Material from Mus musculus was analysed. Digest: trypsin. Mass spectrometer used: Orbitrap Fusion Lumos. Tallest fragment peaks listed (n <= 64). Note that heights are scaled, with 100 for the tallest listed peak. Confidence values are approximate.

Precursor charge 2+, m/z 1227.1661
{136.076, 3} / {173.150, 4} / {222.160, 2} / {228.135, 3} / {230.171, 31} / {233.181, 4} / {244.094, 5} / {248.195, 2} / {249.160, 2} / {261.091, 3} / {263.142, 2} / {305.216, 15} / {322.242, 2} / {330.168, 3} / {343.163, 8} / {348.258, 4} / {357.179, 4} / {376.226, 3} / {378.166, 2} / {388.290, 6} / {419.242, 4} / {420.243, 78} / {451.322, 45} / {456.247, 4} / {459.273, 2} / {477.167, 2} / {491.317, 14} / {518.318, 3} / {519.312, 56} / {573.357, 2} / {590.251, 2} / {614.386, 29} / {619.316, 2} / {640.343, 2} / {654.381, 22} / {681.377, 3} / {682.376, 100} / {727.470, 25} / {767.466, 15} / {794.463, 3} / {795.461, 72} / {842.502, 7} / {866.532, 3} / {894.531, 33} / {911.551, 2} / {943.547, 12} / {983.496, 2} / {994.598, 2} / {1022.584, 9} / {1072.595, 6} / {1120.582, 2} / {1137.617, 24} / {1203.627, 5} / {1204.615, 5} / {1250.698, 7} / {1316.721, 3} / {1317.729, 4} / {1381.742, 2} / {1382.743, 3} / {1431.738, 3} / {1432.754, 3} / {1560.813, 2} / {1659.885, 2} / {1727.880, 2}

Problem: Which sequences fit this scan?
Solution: (tmtpro)-DVYIVQDLMETDLYK(tmtpro)
Confidence: 0.99

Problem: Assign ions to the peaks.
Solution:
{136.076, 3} [Imm-Y] / {173.150, 4} [?] / {222.160, 2} [?] / {228.135, 3} [internal VQ] / {230.171, 31} [?] / {233.181, 4} [?] / {244.094, 5} [internal QD] / {248.195, 2} [?] / {249.160, 2} [?] / {261.091, 3} [internal ME] / {263.142, 2} [internal VY] / {305.216, 15} [intact tag] / {322.242, 2} [?] / {330.168, 3} [internal TDL] / {343.163, 8} [internal VQD] / {348.258, 4} [?] / {357.179, 4} [internal QDL] / {376.226, 3} [internal VYI] / {378.166, 2} [?] / {388.290, 6} [?] / {419.242, 4} [?] / {420.243, 78} [b1] / {451.322, 45} [y1] / {456.247, 4} [internal IVQD] / {459.273, 2} [?] / {477.167, 2} [internal METD] / {491.317, 14} [a2] / {518.318, 3} [?] / {519.312, 56} [b2] / {573.357, 2} [?] / {590.251, 2} [?] / {614.386, 29} [y2] / {619.316, 2} [?] / {640.343, 2} [?] / {654.381, 22} [a3] / {681.377, 3} [?] / {682.376, 100} [b3] / {727.470, 25} [y3] / {767.466, 15} [a4] / {794.463, 3} [?] / {795.461, 72} [b4] / {842.502, 7} [y4] / {866.532, 3} [a5] / {894.531, 33} [b5] / {911.551, 2} [?] / {943.547, 12} [y5] / {983.496, 2} [?] / {994.598, 2} [a6] / {1022.584, 9} [b6] / {1072.595, 6} [y6] / {1120.582, 2} [b7-NH3] / {1137.617, 24} [b7] / {1203.627, 5} [y7] / {1204.615, 5} [?] / {1250.698, 7} [b8] / {1316.721, 3} [y8] / {1317.729, 4} [y8 isotope] / {1381.742, 2} [b9] / {1382.743, 3} [?] / {1431.738, 3} [y9] / {1432.754, 3} [?] / {1560.813, 2} [?] / {1659.885, 2} [?] / {1727.880, 2} [?]

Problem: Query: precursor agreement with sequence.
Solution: By calculation the m/z is 1227.1601, which means an error of +4.9 ppm.

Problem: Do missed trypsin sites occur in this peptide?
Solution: No missed cleavages.